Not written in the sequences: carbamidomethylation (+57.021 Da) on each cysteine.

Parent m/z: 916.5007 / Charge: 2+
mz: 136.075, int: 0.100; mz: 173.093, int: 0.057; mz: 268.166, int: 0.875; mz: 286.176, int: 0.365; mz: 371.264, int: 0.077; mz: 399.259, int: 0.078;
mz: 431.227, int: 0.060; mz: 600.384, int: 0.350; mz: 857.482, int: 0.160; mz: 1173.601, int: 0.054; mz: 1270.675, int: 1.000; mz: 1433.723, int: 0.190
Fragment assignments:
- 600.384: y(6)
- 857.482: y(9) +AAD
- 1173.601: y(12) +STQ
- 1270.675: y(13) +P
- 1433.723: y(14) +Y
- 173.093: b(2) +AT
- 286.176: b(3) +I
- 399.259: b(4) +I
- 268.166: b(3)-H2O
- 371.264: a(4)
- 136.075: immonium Y
Proposed sequence: ATIIYPSTQAADGIALAR
Confidence: 0.90
Lower-ranked matches: nothing close
Elemental formula: C81H134N22O26
Monoisotopic mass: 1830.9840 Da
Precursor mass error: +1.6 ppm
Matched intensity: 98%
Cleavages seen: 7 of 17
Neutral mass: 1830.987 Da
Stretches of unproven order: A1-T2, S7-Q9, A10-D12, G13-R18

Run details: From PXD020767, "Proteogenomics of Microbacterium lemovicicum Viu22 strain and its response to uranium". Sample origin: Microbacterium sp. LEw-1055. Peptides were generated by digestion with trypsin. Acquisition instrument: Q Exactive HF.